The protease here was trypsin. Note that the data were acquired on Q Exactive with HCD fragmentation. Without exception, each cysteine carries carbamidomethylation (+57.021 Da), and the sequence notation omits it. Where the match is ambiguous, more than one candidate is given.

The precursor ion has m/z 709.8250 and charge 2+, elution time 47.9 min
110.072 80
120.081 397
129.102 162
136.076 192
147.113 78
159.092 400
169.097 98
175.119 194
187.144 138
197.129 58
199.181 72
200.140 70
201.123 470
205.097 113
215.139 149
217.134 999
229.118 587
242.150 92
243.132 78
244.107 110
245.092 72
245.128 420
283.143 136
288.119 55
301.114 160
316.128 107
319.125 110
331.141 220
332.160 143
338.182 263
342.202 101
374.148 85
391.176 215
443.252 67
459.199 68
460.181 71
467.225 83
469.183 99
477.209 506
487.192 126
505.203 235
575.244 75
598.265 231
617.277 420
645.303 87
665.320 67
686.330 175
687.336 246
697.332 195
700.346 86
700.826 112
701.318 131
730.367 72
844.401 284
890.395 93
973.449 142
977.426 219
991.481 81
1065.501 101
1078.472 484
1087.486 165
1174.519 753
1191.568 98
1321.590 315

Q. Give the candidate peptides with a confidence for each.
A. PFSNEFVMEYR
Match confidence: 99%
Other contenders: none found

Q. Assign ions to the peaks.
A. 175.119: y1 | 338.182: y2 | 467.225: y3 | 598.265: y4 | 697.332: y5 | 844.401: y6 | 973.449: y7 | 1087.486: y8 | 1174.519: y9 | 1321.590: y10 | 245.128: b2 | 332.160: b3 | 575.244: b5 | 217.134: a2 | 120.081: F immonium | 136.076: Y immonium

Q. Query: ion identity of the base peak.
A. The peak at m/z 217.134 is assigned to a2, which represents the first 2 residues (PF), charge 1+, minus CO.